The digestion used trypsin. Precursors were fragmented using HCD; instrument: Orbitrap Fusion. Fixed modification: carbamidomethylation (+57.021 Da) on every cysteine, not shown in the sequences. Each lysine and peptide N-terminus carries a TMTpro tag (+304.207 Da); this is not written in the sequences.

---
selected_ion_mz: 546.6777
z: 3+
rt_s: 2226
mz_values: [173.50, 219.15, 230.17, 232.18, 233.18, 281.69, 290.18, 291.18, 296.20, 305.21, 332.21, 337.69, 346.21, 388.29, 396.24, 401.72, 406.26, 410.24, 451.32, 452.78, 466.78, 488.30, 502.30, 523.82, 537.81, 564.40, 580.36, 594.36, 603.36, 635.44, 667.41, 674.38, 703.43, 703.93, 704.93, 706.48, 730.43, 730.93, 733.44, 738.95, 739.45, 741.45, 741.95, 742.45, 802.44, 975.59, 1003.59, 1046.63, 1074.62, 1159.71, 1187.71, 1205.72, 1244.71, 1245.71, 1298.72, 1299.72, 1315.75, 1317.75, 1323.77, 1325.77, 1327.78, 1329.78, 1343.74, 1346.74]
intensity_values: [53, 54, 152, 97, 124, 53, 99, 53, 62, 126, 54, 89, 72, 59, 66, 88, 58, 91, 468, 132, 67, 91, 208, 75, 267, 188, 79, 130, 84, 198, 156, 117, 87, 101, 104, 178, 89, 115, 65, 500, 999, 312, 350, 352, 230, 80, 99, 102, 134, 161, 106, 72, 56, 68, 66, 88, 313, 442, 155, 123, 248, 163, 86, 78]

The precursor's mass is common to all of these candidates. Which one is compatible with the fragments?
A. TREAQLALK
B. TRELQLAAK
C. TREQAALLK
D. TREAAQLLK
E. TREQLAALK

E, i.e. TREQLAALK. b and y ion matches: 12 for A, 8 for B, 10 for C, 9 for D and 15 for E.

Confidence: 99%
Peaks accounted for:
y1: 451.32
y2: 564.40
y3: 635.44
y4: 706.48
b1: 406.26
b2++: 281.69
b3++: 346.21
b4++: 410.24
b5++: 466.78
b6: 1003.59
b6++: 502.30
b7: 1074.62
b7++: 537.81
b8: 1187.71
b8++: 594.36
b3-NH3: 674.38
b3-NH3++: 337.69
b4-NH3: 802.44
b4-NH3++: 401.72
a6: 975.59
a7: 1046.63
a8: 1159.71
cleaved tag: 305.21